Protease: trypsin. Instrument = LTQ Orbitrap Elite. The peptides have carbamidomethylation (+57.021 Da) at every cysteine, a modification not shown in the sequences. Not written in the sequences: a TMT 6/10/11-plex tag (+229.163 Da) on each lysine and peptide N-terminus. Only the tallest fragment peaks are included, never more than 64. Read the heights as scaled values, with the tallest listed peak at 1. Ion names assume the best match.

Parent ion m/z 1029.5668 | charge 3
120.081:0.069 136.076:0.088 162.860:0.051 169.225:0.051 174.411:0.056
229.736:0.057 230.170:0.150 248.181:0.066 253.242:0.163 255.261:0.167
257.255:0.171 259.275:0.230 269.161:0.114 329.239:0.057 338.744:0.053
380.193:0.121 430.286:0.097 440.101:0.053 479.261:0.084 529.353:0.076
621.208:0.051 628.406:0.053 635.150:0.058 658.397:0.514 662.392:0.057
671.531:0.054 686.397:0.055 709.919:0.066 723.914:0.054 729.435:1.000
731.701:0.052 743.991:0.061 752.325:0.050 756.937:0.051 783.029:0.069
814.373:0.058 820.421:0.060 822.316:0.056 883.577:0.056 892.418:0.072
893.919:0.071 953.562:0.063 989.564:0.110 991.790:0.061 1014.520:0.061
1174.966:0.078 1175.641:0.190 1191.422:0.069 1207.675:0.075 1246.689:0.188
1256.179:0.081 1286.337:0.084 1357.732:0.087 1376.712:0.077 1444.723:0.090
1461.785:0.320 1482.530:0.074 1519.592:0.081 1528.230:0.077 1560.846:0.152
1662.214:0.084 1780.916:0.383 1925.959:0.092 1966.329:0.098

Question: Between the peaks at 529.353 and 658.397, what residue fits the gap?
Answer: The spacing comes out at 129.044. That corresponds to glutamate (E), residue mass 129.043.

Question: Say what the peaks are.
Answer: imm Y (136.076), cleaved tag (230.170), b1 (329.239), int(PPGQ) (380.193), b2 (430.286), int(PPGQV) (479.261), b3 (529.353), b4 (658.397), b5 (729.435), y6 (989.564), y7 (1175.641), b10 (1207.675), y8 (1246.689), y9-NH3 (1357.732), y10 (1461.785), y11 (1560.846), y13 (1780.916)

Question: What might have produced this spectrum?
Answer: VTVEAPPGQVVGYVSQAWSLCKPR
Certainty: firm, 99%

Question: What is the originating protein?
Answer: Phospholipid scramblase (MGAL_10B076445, A0A8B6E707), residues 140 to 163.

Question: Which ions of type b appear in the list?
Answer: b1, b2, b3, b4, b5 and b10.

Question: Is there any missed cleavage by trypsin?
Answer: The peptide contains none.